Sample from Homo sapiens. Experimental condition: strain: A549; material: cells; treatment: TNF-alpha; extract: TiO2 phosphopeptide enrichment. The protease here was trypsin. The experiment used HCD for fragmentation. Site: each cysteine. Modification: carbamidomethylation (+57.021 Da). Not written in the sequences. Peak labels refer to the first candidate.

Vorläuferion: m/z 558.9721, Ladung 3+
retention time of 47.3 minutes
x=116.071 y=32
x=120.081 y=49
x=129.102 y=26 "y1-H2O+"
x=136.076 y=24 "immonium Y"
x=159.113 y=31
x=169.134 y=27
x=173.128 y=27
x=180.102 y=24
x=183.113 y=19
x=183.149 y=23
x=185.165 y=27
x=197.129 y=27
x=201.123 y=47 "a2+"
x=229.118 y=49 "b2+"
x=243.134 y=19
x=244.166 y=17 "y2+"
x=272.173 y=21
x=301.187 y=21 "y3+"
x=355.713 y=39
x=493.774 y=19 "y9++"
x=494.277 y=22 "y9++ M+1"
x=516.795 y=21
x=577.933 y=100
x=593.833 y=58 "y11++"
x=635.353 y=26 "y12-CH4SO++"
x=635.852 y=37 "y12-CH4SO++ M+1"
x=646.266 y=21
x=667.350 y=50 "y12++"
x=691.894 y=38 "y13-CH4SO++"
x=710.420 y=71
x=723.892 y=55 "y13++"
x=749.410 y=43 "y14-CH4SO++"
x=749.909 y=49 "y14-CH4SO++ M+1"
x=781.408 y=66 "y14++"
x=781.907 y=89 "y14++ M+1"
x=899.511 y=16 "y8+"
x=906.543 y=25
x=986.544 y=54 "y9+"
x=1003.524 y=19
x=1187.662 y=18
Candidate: IDLM(+15.99)SISGHKIYGPK (confidence 99%)
Mods: oxidation on M4 | Monoisotopic mass: 1673.8811 Da | Precursor mass error: +8.0 ppm | Backbone bonds with an ion: 8 of 14 | Residues the ladder does not order: S5-I6, G8-Y12, P14-K15